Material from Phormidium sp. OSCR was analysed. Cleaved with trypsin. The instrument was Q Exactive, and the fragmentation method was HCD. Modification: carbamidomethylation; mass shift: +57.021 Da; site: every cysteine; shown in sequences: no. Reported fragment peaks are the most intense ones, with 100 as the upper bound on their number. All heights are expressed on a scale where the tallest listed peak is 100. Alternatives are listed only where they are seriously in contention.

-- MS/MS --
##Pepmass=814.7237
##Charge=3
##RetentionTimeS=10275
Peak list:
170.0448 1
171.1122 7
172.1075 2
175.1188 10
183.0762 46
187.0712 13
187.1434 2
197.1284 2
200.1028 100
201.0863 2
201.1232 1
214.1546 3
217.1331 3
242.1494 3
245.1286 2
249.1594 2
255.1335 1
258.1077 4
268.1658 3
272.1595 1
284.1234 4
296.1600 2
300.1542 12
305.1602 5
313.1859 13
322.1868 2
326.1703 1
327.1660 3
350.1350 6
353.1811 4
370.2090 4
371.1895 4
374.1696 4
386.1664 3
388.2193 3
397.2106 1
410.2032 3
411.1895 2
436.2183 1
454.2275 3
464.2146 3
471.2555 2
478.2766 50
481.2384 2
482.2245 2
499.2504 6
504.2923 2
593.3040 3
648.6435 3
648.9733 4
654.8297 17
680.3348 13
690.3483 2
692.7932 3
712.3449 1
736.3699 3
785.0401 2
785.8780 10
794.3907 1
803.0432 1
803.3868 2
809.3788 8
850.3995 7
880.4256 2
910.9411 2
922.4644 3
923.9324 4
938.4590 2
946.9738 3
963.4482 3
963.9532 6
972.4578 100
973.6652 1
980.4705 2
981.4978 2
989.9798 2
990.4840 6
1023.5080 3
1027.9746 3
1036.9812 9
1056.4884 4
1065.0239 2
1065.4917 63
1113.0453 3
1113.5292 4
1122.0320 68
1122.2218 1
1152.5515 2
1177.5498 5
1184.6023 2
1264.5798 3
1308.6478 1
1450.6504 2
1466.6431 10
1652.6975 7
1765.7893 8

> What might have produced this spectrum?
- AQLGEPFEFDRETLESDGVFR: 99%

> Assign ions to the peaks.
171.1122 LG internal | 172.1075 a2 | 175.1188 y1 | 183.0762 b2-NH3 | 187.0712 GE internal | 200.1028 b2 | 214.1546 QL-CO internal | 217.1331 PF-CO internal | 242.1494 QL internal | 245.1286 PF internal | 284.1234 GEP internal | 296.1600 b3-NH3 | 300.1542 LGE internal | 305.1602 y2-NH3 | 313.1859 b3 | 322.1868 y2 | 353.1811 b4-NH3 | 370.2090 b4 | 374.1696 EPF internal | 397.2106 LGEP internal | 471.2555 a5 | 478.2766 y4 | 481.2384 b5-H2O | 482.2245 b5-NH3 | 499.2504 b5 | 593.3040 y5 | 654.8297 y11^2 | 680.3348 y6 | 712.3449 y12^2 | 785.8780 y13^2 | 809.3788 y7 | 850.3995 y14^2 | 922.4644 y8 | 923.9324 y15^2 | 963.4482 y16-H2O^2 | 963.9532 y16-NH3^2 | 972.4578 y16^2 | 1023.5080 y9 | 1027.9746 y17-H2O^2 | 1036.9812 y17^2 | 1056.4884 y18-H2O^2 | 1065.4917 y18^2 | 1113.5292 y19-NH3^2 | 1122.0320 y19^2 | 1152.5515 y10 | 1177.5498 y20-NH3^2 | 1308.6478 y11

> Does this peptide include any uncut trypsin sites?
Number missed: 1, directly after R11.

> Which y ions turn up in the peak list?
y1, y2, y4, y5, y6, y7, y8, y9, y10, y11, y12, y13, y14, y15, y16, y17, y18 and y19.

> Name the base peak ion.
The m/z 200.1028 peak is b2, meaning the first 2 residues (AQ), charge 1+.